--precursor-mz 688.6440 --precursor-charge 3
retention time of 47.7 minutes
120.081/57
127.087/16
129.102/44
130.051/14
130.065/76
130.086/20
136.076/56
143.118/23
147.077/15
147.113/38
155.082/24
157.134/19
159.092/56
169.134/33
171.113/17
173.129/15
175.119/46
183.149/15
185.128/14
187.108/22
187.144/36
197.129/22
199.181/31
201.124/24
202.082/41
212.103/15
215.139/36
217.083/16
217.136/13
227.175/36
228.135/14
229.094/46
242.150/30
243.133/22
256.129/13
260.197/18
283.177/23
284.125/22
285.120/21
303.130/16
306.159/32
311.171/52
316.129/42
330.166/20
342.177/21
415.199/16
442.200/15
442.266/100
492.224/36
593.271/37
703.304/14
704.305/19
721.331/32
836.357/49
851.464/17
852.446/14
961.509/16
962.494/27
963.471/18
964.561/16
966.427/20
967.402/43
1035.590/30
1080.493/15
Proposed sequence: GPEGTPASWTLMDQTGEMR - high
Modifications: none | Formula: C86H134N24O31S2 | Precursor mass error: +0.7 ppm | Bond coverage: 9 of 18 | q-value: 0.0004 | Source protein: Glycine N-acyltransferase (Glyat, Q91XE0)
Assigned peaks: 127.087 = a2+; 155.082 = b2+; 159.092 = Imm-W; 175.119 = y1+; 256.129 = a3+; 284.125 = b3+; 306.159 = y2+; 492.224 = y4+; 593.271 = y5+; 704.305 = y6-NH3+; 721.331 = y6+; 836.357 = y7+; 966.427 = b10-H2O+; 967.402 = y8+

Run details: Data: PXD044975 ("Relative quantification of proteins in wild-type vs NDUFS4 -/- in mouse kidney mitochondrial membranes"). The specimen is from Mus musculus. Kidney mitochondrial membranes (20 µg) digested with trypsin in 0.5% deoxycholate for 48 h; deoxycholate removed by ethyl acetate extraction; nano C18 reverse-phase LC, 84 min gradient; Q Exactive Plus, HCD top-10 DDA, label-free. The sample: material: kidney mitochondrial membranes; genotype: Ndufs4 knockout (-/-); health: Leigh syndrome model; time: age 4-5 weeks. The digesting enzyme was trypsin. The technique used to fragment the peptides was HCD.